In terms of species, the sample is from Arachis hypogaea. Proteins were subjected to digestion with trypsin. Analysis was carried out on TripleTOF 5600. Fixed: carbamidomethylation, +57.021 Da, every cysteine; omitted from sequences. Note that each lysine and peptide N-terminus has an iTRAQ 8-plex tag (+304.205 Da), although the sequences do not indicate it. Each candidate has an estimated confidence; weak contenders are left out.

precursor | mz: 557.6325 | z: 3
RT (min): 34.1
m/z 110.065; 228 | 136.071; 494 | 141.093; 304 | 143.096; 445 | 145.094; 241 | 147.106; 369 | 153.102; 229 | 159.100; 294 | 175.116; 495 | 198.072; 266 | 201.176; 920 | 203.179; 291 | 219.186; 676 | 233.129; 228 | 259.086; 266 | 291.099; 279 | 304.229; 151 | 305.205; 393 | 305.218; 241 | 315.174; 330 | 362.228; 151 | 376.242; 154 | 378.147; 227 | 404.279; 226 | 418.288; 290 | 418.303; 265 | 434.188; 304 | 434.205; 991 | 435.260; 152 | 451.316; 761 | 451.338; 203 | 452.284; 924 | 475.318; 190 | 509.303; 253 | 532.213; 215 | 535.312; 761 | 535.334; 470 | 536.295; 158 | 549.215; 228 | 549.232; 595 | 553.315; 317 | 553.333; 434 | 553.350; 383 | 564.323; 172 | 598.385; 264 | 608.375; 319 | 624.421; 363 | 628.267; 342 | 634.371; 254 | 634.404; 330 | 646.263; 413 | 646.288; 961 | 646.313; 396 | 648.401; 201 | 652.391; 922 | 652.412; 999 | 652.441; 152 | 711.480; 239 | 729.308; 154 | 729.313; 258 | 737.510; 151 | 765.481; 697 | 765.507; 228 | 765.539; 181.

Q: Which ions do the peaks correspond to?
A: y_1 (175.116), y_4 (434.205), y_5 (549.232), y_6 (646.288), b_1 (452.284), b_2 (553.333), b_3 (652.391), b_4 (765.481), y_5-NH3 (532.213), y_6-H2O (628.267), b_2-H2O (535.312), whole tag (305.218)

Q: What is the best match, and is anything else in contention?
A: FTVLLM[Oxidation]PN[Deamidated]GSDR
Probability: 98%

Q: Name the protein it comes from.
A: ERBB-3 BINDING PROTEIN 1 (Ahy_B04g071034, A0A444ZJQ9), residues 317 to 328 (shared; other genes: 2).

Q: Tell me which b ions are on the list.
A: b1, b2, b3 and b4.

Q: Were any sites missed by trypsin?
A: No site was missed.